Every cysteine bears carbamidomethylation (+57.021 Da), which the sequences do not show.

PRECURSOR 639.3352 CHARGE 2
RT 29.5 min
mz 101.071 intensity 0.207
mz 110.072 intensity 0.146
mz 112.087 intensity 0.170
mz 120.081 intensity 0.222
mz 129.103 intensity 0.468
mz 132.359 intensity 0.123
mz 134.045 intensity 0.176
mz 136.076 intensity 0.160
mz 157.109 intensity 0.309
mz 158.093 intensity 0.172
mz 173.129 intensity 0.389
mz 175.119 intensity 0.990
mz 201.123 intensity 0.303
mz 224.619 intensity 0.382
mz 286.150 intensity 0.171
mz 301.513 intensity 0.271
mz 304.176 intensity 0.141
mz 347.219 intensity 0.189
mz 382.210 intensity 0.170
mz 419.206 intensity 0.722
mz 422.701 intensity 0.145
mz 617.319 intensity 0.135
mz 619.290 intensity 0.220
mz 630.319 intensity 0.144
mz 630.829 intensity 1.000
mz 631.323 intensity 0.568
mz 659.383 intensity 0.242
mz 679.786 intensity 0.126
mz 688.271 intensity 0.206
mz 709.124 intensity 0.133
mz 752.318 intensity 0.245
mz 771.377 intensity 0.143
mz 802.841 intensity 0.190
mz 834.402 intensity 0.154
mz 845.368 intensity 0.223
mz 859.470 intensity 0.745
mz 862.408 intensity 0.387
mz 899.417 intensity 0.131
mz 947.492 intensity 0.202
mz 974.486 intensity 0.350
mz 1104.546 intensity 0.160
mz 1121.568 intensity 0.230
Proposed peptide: RFDAEATALQR
Assignment confidence: near certain, 99%
Mods: none; Mass error: +2.7 ppm; Intensity explained: 58%; Backbone bonds with an ion: 6 of 10; Observed mass: 1276.656 Da; Residues whose order the peaks leave open: A4-E5, A6-A8, L9-Q10
Fragment annotation: 101.071 (imm Q), 112.087 (imm R-NH3), 120.081 (imm F), 157.109 (y1-H2O), 158.093 (y1-NH3), 175.119 (y1), 286.150 (y2-NH3), 304.176 (b2), 419.206 (b3), 422.701 (b8-H2O^2), 619.290 (b5), 630.319 (precursor-H2O^2), 630.829 (precursor-NH3^2), 659.383 (y6), 845.368 (b8-NH3), 859.470 (y8), 862.408 (b8), 974.486 (y9), 1104.546 (y10-NH3), 1121.568 (y10)

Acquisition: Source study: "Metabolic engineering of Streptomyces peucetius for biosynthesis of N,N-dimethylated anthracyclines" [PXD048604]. Biological source: Streptomyces peucetius subsp. caesius. Enzymatic digestion was performed using trypsin. Setup: Q Exactive HF, HCD.